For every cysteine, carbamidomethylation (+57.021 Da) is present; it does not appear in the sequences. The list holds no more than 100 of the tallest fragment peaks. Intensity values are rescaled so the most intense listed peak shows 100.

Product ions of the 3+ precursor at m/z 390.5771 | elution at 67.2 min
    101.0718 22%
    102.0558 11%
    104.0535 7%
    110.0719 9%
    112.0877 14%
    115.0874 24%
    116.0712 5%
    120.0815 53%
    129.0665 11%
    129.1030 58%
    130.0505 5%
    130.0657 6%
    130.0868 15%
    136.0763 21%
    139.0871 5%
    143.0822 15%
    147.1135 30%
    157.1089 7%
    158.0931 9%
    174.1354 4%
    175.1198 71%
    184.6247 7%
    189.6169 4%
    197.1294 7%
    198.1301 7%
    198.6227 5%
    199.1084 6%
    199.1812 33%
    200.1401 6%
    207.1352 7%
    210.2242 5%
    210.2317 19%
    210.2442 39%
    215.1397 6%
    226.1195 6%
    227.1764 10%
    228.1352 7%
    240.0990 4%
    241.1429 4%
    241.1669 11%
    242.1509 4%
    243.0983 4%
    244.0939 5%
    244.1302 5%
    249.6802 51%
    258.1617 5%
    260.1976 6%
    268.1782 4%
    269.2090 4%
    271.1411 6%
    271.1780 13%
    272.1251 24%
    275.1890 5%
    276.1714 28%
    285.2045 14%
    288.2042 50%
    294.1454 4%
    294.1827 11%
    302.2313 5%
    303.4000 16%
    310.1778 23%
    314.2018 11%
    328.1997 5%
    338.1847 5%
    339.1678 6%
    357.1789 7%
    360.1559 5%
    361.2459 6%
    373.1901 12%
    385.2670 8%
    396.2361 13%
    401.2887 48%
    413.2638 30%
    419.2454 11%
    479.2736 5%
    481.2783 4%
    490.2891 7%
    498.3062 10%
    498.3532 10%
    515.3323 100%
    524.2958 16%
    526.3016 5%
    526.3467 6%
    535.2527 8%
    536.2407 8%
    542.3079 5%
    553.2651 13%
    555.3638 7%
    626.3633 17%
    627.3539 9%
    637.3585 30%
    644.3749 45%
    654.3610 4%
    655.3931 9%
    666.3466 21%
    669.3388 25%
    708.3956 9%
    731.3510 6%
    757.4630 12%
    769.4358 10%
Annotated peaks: 175.1198 is y1 +R; 288.2042 is y2 +L; 401.2887 is y3 +L; 515.3323 is y4 +N; 644.3749 is y5 +E; 757.4630 is y6 +L; 285.2045 is b2 +RK; 413.2638 is b3 +Q; 207.1352 is b3^2; 526.3467 is b4 +L; 655.3931 is b5 +E; 328.1997 is b5^2; 769.4358 is b6 +N; 498.3062 is b8^2 +LL; 157.1089 is y1-18; 158.0931 is y1-17; 271.1780 is y2-17; 626.3633 is y5-18; 627.3539 is y5-17; 268.1782 is b2-17; 396.2361 is b3-17; 198.1301 is b3-18^2; 198.6227 is b3-17^2; 385.2670 is a3; 498.3532 is a4; 339.1678 is internal LEN-18; 357.1789 is internal LEN; 101.0718 is imm Q; 102.0558 is imm E; 112.0877 is imm R-17
Possible sequences:
- RKQLENLLR 99%
Mods: none; Calculated mass: 1168.7040 Da; Error: +4.6 ppm; Observed mass: 1168.709 Da; Order not shown by the fragments: R1-K2

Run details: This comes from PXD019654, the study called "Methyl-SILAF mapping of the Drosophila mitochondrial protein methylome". The sample was obtained from Drosophila melanogaster. Peptides were produced with trypsin as the protease. How were the ions fragmented? By HCD.